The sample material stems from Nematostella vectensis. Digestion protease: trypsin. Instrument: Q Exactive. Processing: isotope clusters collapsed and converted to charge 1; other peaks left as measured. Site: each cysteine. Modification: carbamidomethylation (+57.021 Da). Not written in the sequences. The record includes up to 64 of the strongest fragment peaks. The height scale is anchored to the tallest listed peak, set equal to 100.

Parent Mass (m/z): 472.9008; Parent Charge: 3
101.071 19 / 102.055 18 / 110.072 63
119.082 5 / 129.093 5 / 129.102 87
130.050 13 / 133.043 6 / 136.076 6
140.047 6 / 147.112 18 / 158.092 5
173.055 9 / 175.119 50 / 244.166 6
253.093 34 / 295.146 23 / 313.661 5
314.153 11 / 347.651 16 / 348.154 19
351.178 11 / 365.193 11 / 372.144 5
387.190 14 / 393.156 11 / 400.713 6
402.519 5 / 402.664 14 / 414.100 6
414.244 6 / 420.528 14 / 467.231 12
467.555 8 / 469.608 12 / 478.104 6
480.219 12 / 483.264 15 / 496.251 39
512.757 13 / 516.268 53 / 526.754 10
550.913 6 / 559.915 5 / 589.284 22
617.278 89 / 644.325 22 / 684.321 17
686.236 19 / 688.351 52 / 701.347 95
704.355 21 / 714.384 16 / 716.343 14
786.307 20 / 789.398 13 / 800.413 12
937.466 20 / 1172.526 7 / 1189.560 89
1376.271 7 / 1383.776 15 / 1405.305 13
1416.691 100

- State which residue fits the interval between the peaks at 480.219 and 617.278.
  gap=137.059; residue=histidine (H); residue mass=137.059

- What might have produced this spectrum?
  GGIHDHVGQGFHR
P(correct): 99%
Alternatives: none

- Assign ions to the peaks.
  m/z 1416.691: precursor
m/z 701.347: y6
m/z 1189.560: y10
m/z 617.278: b6
m/z 110.072: imm. H
m/z 516.268: y4
m/z 688.351: a7
m/z 175.119: y1
m/z 253.093: HD internal
m/z 589.284: a6
m/z 644.325: y5
m/z 937.466: y8
m/z 101.071: imm. Q
m/z 684.321: y6-NH3
m/z 716.343: b7
m/z 387.190: b8++
m/z 800.413: y7
m/z 480.219: b5
m/z 365.193: b4
m/z 314.153: y5-NH3++
m/z 351.178: y6++
m/z 526.754: y9++
m/z 1172.526: y10-NH3
m/z 400.713: y7++
m/z 158.092: y1-NH3

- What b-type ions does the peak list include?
  b4, b5, b6, b7 and b8.

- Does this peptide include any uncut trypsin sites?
  No site was missed.

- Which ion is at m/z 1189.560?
  Peak m/z 1189.560 -> y10: the last 10 residues (HDHVGQGFHR), charge 1+.